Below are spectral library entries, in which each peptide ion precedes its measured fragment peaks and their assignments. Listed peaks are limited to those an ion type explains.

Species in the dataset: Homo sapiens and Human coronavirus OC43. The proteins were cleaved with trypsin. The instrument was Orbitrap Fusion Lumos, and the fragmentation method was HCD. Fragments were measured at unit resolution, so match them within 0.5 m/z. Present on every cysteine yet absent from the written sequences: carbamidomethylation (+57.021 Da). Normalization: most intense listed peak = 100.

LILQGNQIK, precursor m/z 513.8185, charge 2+
m/z 129.07: 9 <y1-H2O>
m/z 147.15: 9 <y1>
m/z 199.20: 96 <a2>
m/z 227.19: 37 <b2>
m/z 312.27: 13 <a3>
m/z 400.60: 7 <y7²⁺>
m/z 457.45: 100 <y8²⁺>
m/z 504.97: 9 <parent-H2O²⁺>
m/z 541.19: 7 <y5-H2O>
m/z 559.26: 34 <y5>
m/z 560.29: 8 <y5 iso1>
m/z 670.27: 18 <y6-NH3>
m/z 687.31: 31 <y6>
m/z 783.37: 19 <y7-NH3>
m/z 800.42: 77 <y7>
m/z 801.52: 28 <y7 iso1>
m/z 913.40: 20 <y8>
m/z 914.43: 7 <y8 iso1>
Conf.: 99%

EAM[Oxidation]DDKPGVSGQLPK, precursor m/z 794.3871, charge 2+
m/z 147.17: 15 <y1>
m/z 226.20: 16 <y2-H2O>
m/z 244.17: 79 <y2>
m/z 330.13: 19 <b3-H2O>
m/z 357.26: 9 <y3>
m/z 441.97: 7 <y9²⁺>
m/z 445.07: 7 <b4-H2O>
m/z 506.01: 12 <y10²⁺>
m/z 542.28: 8 <y5>
m/z 560.21: 14 <b5-H2O>
m/z 563.45: 14 <y11²⁺>
m/z 578.13: 7 <b5>
m/z 728.37: 33 <y7>
m/z 730.14: 54 <y14²⁺>
m/z 882.58: 100 <y9>
m/z 1125.65: 7 <y11>
m/z 1240.69: 10 <y12>
m/z 1344.76: 26 <b13>
Conf.: 99%

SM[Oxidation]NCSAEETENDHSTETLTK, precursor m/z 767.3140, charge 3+
m/z 235.11: 52 <b2>
m/z 248.21: 30 <y2>
m/z 516.31: 21 <y9²⁺>
m/z 688.34: 19 <y12²⁺>
m/z 779.32: 28 <y7>
m/z 817.38: 29 <y14²⁺>
m/z 853.15: 48 <y15²⁺>
m/z 896.90: 100 <y16²⁺>
m/z 916.40: 34 <y8>
m/z 1033.57: 40 <y18²⁺>
m/z 1145.42: 69 <y10>
m/z 1146.49: 28 <y10 iso1>
Conf.: 99%

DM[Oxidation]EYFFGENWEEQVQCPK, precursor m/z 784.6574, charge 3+
m/z 159.07: 85 <imm W>
m/z 244.09: 63 <y2>
m/z 263.09: 54 <b2>
m/z 392.10: 44 <b3>
m/z 404.18: 70 <y3>
m/z 515.19: 21 <y4-NH3>
m/z 527.18: 21 <a4>
m/z 532.19: 51 <y4>
m/z 555.28: 38 <b4>
m/z 631.26: 51 <y5>
m/z 684.33: 20 <b5-H2O>
m/z 702.15: 21 <b5>
m/z 742.22: 28 <y6-NH3>
m/z 759.27: 52 <y6>
m/z 778.86: 20 <parent-H2O³⁺>
m/z 849.25: 23 <b6>
m/z 888.51: 100 <y7>
m/z 1017.34: 67 <y8>
m/z 1018.34: 32 <y8 iso1>
m/z 1203.56: 24 <y9>
Conf.: 99%